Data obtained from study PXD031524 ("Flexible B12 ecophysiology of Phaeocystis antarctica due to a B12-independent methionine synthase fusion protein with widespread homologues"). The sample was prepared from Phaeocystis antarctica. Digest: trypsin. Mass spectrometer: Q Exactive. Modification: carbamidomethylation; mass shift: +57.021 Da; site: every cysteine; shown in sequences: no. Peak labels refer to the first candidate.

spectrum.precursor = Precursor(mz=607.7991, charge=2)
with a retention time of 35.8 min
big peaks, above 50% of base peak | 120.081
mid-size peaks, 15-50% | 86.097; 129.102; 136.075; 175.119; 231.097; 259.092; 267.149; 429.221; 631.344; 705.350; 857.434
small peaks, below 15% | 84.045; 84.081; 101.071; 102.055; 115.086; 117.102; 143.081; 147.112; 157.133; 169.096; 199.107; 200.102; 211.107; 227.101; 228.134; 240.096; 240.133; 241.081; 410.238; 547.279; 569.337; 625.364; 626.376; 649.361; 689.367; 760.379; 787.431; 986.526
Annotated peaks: 84.045 (E-H2O immonium), 102.055 (a1), 175.119 (y1), 231.097 (a2), 241.081 (b2-H2O), 259.092 (b2), 429.221 (y7 2+), 631.344 (y5), 760.379 (y6), 857.434 (y7)
Candidate peptides:
  EEVPEVEVER | 99%
Elemental formula: C51H83N13O21; Monoisotopic mass: 1213.5826 Da; Source protein: HTH La-type RNA-binding domain-containing protein (PANT1444_LOCUS5269, A0A7S0E8H5); Order taken from the database: V6-E9